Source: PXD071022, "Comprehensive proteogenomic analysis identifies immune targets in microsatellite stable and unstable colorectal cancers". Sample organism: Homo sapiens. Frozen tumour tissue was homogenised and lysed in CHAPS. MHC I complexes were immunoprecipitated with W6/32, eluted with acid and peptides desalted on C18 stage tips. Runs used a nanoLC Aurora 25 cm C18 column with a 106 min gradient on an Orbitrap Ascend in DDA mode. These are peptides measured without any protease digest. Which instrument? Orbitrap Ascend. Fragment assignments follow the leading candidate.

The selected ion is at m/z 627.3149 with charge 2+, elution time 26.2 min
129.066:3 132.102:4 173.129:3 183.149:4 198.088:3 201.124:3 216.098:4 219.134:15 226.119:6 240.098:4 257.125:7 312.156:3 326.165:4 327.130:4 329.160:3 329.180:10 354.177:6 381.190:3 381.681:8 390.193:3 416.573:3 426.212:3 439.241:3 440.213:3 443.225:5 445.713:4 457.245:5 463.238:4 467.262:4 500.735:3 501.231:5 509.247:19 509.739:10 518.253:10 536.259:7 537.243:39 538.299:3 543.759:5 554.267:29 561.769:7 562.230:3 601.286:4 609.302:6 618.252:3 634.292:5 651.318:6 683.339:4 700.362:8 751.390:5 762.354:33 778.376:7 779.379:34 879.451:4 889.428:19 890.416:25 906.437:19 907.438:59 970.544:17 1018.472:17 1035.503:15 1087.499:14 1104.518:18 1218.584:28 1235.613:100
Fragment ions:
| m/z | ion |
|---|---|
| 132.10 | y1 |
| 219.13 | y2 |
| 700.36 | y6 |
| 226.12 | b2 |
| 439.24 | b4 |
| 554.27 | b5 |
| 651.32 | b6 |
| 326.17 | b6^2 |
| 779.38 | b7 |
| 390.19 | b7^2 |
| 907.44 | b8 |
| 1035.50 | b9 |
| 518.25 | b9^2 |
| 561.77 | b10^2 |
| 201.12 | y2-18 |
| 329.18 | y3-18 |
| 457.25 | y4-18 |
| 683.34 | y6-17 |
| 536.26 | b5-18 |
| 537.24 | b5-17 |
| 634.29 | b6-17 |
| 762.35 | b7-17 |
| 381.19 | b7-18^2 |
| 381.68 | b7-17^2 |
| 889.43 | b8-18 |
| 890.42 | b8-17 |
| 445.71 | b8-17^2 |
| 1018.47 | b9-17 |
| 509.25 | b9-18^2 |
| 509.74 | b9-17^2 |
| 1104.52 | b10-18 |
| 751.39 | a7 |
| 198.09 | QS-18 internal |
| 216.10 | QS internal |
| 257.13 | QQ internal |
| 354.18 | PQQ internal |
| 426.21 | PRGD internal |
Likeliest peptide: QPRGDPQQQSI - 99%
Modified residues: none; Chemical formula: C51H84N18O19; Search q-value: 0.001; Protein: Transcriptional regulator QRICH1 (QRICH1, Q2TAL8); Species: Homo sapiens; Measured neutral mass: 1252.615 Da; Residues whose order the peaks leave open: Q1-P2, R3-G4